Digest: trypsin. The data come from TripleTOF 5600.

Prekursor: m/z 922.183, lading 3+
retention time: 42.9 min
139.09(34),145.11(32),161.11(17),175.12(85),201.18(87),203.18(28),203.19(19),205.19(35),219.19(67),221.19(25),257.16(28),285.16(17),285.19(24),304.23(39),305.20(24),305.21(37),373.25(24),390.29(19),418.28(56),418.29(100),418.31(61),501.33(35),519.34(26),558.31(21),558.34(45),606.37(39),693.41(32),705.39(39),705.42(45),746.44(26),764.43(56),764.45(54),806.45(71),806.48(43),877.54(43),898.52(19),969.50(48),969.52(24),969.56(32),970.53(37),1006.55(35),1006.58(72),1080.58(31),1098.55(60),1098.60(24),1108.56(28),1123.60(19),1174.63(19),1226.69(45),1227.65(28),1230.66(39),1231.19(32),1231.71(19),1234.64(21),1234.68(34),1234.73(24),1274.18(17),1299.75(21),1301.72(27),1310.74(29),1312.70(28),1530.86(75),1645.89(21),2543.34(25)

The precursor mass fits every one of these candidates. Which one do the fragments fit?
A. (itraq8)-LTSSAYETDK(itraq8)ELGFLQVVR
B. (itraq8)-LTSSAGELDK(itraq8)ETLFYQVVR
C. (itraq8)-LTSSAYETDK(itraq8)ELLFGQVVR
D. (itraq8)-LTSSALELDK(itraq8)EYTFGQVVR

Chosen: D ((itraq8)-LTSSALELDK(itraq8)EYTFGQVVR). Matched b and y ions by option: 8 for A, 8 for B, 10 for C and 19 for D.

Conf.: secure, 99%
Identified fragments:
175.12	y1
257.16	y2-17
305.21	tag ion
373.25	y3
390.29	a1
418.29	b1
501.33	b2-18
519.34	b2
558.34	y5
606.37	b3
693.41	b4
705.42	y6
746.44	b5-18
764.45	b5
806.45	y7
877.54	b6
898.52	b11(2+)
969.52	y8
1006.58	b7
1098.55	y9
1123.60	y17(2+)
1234.68	b9
1530.86	y10
1645.89	y11